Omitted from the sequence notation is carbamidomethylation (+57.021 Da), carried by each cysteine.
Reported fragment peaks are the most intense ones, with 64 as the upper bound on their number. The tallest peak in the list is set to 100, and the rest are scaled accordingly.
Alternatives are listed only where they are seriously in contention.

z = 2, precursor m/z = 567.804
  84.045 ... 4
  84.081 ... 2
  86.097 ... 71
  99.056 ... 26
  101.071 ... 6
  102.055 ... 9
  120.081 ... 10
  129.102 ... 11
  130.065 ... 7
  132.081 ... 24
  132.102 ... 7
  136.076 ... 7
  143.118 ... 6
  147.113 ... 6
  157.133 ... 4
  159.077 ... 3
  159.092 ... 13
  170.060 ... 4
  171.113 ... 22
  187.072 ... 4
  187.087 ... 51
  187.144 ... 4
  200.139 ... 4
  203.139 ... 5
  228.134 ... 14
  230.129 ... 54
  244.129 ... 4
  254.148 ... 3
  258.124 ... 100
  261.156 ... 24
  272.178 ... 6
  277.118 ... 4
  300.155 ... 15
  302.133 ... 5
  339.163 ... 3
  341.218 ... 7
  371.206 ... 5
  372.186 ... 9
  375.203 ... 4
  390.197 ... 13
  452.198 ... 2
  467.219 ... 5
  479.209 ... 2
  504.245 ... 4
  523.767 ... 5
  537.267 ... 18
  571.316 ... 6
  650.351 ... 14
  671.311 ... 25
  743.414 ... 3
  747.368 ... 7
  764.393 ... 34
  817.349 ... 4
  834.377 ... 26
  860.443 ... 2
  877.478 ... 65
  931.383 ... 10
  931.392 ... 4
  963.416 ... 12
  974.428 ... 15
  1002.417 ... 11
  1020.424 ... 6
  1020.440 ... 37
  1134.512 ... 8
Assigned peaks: 147.113 y1, 261.156 y2, 390.197 y3, 537.267 y4, 650.351 y5, 764.393 y6, 877.478 y7, 258.124 b2, 371.206 b3, 129.102 y1-H2O, 244.129 y2-NH3, 372.186 y3-H2O, 747.368 y6-NH3, 860.443 y7-NH3, 523.767 y8-NH3^2, 230.129 a2, 200.139 int. LN-CO, 228.134 int. LN, 277.118 int. FE, 341.218 int. LNL, 375.203 int. NLF, 504.245 int. NLFE, 84.045 Imm-E-H2O, 84.081 Imm-K-NH3, 86.097 Imm-L/I, 102.055 Imm-E, 120.081 Imm-F, 159.092 Imm-W
Likeliest peptide: AWLNLFENK [very likely]
Modified residues: none
Intensity explained: 57%
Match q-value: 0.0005
Precursor neutral mass: 1133.593 Da

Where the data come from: Source species: Arabidopsis thaliana. Sample conditions: strain: Col-0; material: root; treatment: biotin 150 µM, 1 h; extract: streptavidin pull-down of biotinylated proteins. Protease: trypsin. Data were collected on Q Exactive HF. Note that fragments of known charge are reported as if singly charged.